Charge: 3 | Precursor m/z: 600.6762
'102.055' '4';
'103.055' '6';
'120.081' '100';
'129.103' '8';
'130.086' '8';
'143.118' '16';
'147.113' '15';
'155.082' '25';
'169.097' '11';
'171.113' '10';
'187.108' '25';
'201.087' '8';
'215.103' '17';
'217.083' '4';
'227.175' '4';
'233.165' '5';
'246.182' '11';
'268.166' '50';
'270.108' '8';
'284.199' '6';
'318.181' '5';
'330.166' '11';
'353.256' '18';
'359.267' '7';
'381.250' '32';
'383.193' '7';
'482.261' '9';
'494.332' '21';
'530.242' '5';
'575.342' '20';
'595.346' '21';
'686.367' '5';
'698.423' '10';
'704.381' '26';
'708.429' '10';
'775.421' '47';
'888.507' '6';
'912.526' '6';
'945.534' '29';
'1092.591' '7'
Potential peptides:
  VDPGLILFGLAESELVK - high
Modifications: none | Elemental formula: C84H138N18O25 | Calculated mass: 1799.0081 Da | Precursor error: -0.7 ppm | Intensity explained: 91% | Bond coverage: 12 of 16 | Source protein: 5-oxoprolinase subunit A (pxpA, P42963) | Taxon: Bacillus subtilis | Observed mass: 1799.007 Da | Order not shown by the fragments: V1-D2, P3-L5, S13-E14
Ions assigned:
102.055 → immonium E
120.081 → immonium F
129.103 → y1-H2O
130.086 → y1-NH3
143.118 → int GL-CO
147.113 → y1
155.082 → int PG
171.113 → int GL
187.108 → a2
201.087 → int AE
215.103 → b2
217.083 → int ES
227.175 → int LI
246.182 → y2
268.166 → int PGL
270.108 → int DPG
284.199 → int GLI
318.181 → int LFG
330.166 → int SEL
359.267 → y3
381.250 → int PGLI
383.193 → int DPGL
482.261 → b5
494.332 → int PGLIL
575.342 → y5
595.346 → b6
686.367 → y6-H2O
704.381 → y6
708.429 → b7
775.421 → y7
888.507 → y8
912.526 → b9
945.534 → y9
1092.591 → y10

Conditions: Biological source: Bacillus subtilis subsp. subtilis str. 168. Protein digestion was performed with trypsin. The spectra were recorded on Q Exactive.